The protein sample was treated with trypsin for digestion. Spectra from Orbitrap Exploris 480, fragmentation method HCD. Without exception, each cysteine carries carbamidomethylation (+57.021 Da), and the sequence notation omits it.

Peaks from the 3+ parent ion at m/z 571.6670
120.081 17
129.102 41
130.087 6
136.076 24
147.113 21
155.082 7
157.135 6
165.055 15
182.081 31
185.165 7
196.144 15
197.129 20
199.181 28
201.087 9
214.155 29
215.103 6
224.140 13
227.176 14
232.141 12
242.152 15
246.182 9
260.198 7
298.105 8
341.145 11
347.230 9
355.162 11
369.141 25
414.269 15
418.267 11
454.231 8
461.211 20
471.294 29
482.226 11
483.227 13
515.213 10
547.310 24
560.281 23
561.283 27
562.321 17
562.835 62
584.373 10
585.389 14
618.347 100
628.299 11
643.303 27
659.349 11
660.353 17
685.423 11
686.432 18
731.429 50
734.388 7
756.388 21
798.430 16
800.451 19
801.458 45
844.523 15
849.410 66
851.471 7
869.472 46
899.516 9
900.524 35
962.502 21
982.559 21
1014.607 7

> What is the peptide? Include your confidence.
IIKPSDSGALIAEATVK
Chance of being right: 99%

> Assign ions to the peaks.
  147.11 y1
  246.18 y2
  347.23 y3
  418.27 y4
  547.31 y5
  618.35 y6
  731.43 y7
  844.52 y8
  800.45 y16 2+
  227.18 b2
  798.43 b8
  869.47 b9
  982.56 b10
  129.10 y1-H2O
  130.09 y1-NH3
  851.47 b9-H2O
  199.18 a2
  242.15 GAL internal
  515.21 PSDSGA internal

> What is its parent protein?
Vitellogenin 2 (vtg2, Q1MTC4), residues 223 to 239.

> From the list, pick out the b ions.
b2, b8, b9 and b10.

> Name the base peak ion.
Ion y6 is the peak at m/z 618.347: the last 6 residues (AEATVK), charge 1+.